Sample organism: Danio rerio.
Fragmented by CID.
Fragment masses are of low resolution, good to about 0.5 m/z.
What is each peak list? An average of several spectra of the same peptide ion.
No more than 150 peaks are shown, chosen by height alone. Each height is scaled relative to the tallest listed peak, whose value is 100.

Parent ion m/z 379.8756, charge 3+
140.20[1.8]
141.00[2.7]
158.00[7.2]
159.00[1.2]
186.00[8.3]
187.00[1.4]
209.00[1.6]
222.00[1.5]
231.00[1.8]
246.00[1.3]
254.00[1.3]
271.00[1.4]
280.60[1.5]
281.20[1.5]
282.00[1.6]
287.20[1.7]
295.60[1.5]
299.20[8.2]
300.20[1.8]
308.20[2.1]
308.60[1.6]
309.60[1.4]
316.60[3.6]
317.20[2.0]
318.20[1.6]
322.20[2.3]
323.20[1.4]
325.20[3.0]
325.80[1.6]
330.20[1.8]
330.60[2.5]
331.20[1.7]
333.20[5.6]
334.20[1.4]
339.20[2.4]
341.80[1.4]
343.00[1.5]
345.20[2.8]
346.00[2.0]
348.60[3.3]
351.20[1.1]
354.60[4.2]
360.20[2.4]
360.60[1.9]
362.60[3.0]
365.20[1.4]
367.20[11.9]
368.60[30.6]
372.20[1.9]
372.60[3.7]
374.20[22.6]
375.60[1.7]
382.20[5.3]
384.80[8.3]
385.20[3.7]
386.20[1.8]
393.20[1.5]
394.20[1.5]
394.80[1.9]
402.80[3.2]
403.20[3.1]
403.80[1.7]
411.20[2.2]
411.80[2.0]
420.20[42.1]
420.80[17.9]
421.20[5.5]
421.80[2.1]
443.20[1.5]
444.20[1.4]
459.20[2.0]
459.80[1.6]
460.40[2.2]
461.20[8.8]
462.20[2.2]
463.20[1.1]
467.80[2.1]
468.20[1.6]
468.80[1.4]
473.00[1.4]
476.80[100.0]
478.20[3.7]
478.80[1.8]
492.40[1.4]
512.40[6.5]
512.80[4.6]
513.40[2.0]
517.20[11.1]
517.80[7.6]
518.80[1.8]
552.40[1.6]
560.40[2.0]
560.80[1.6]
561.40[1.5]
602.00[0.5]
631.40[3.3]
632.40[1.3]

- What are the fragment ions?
  476.80 [y9^2] | 420.20 [y8^2] | 374.20 [precursor-18^3] | 461.20 [y4] | 186.00 [b2] | 384.80 [y7^2] | 299.20 [b3] | 512.40 [y10^2] | 333.20 [y3] | 631.40 [y6] | 403.20 [b8^2] | 339.20 [b7^2] | 462.20 [y4+i] | 632.40 [y6+i]

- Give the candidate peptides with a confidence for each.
  NALAHAVQSAR (very strong, 99%)